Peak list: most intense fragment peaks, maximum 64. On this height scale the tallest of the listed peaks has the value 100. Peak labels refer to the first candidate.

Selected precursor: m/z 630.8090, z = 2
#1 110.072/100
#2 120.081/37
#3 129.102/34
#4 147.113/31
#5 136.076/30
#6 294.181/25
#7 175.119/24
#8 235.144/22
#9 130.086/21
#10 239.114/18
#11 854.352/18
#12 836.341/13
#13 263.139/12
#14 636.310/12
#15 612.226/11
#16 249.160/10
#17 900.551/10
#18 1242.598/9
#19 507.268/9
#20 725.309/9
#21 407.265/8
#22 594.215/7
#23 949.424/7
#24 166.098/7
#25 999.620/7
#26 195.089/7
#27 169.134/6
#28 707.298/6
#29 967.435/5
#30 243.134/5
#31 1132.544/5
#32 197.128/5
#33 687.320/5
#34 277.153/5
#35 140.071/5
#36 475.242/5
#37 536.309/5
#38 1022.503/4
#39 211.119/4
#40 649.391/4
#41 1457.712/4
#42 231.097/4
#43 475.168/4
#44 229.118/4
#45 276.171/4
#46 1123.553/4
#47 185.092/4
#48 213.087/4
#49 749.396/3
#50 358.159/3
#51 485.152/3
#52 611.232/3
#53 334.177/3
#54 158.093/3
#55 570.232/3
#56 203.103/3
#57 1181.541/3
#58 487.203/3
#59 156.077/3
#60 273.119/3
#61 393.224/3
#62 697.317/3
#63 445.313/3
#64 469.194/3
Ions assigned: 147.113: y1, 294.181: y2, 407.265: y3, 536.309: y4, 649.391: y5, 1022.503: y8, 1123.553: y9, 239.114: b2, 612.226: b5, 725.309: b6, 854.352: b7, 967.435: b8, 129.102: y1-18, 130.086: y1-17, 276.171: y2-18, 277.153: y2-17, 594.215: b5-18, 707.298: b6-18, 836.341: b7-18, 949.424: b8-18, 211.119: a2, 697.317: a6, 203.103: internal TE-28, 213.087: internal TE-18, 229.118: internal DI, 231.097: internal TE, 243.134: internal IE, 358.159: internal EDI, 475.168: internal TEED, 487.203: internal EEDI, 110.072: imm H, 120.081: imm F
Match: HTEEDIELFK
Probability: 99%
Elemental formula: C56H85N13O20
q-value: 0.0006
Source protein: Large subunit GTPase 1 homolog (LOC118272615, A0A9R0EML1)
Location: 278-287
Residues the ladder does not order: E3-D5

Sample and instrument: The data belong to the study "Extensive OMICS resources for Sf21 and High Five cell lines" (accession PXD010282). Species in the dataset: Spodoptera frugiperda and Trichoplusia ni. Conditions of this sample: strain: Sf21; material: cells; extract: tryptic peptides, high pH reversed-phase prefractionated; method: MaxQuant Andromeda peak list, HCD FTMS. Digestion protease: trypsin. Fragments with a clear isotope pattern were recalculated as singly charged ions.